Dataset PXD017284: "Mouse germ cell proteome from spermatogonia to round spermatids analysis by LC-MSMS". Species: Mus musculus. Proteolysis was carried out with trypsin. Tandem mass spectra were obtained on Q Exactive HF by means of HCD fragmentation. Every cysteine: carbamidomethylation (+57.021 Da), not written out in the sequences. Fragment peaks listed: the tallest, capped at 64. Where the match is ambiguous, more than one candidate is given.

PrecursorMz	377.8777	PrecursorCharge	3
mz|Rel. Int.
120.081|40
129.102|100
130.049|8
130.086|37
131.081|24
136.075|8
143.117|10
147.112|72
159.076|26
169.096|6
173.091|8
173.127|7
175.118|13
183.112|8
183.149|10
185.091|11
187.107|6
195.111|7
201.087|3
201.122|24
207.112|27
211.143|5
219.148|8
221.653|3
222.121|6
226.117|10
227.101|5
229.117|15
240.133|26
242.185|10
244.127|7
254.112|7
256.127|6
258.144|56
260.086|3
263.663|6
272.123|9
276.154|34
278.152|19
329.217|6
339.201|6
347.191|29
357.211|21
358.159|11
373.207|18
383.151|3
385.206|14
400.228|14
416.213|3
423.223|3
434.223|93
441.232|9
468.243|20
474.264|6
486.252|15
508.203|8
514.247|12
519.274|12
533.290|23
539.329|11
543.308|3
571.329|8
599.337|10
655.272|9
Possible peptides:
* LKDLEVSAEK	98%
Chemical formula: C49H86N12O18
Precursor mass error: -6.2 ppm
Matched intensity: 50%
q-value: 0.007
From protein: BAG family molecular chaperone regulator 1 (Bag1, Q60739)
Position in protein: 243-252
Taxon: Mus musculus
Observed mass: 1130.611 Da
Residues whose order the peaks leave open: L1-K2, L4-E5
Fragment annotation: 147.112 = y1 | 276.154 = y2 | 347.191 = y3 | 434.223 = y4 | 533.290 = y5 | 242.185 = b2 | 357.211 = b3 | 599.337 = b5 | 129.102 = y1-H2O | 130.086 = y1-NH3 | 258.144 = y2-H2O | 416.213 = y4-H2O | 339.201 = b3-H2O | 329.217 = a3 | 358.159 = int(DLE) | 486.252 = int(KDLE)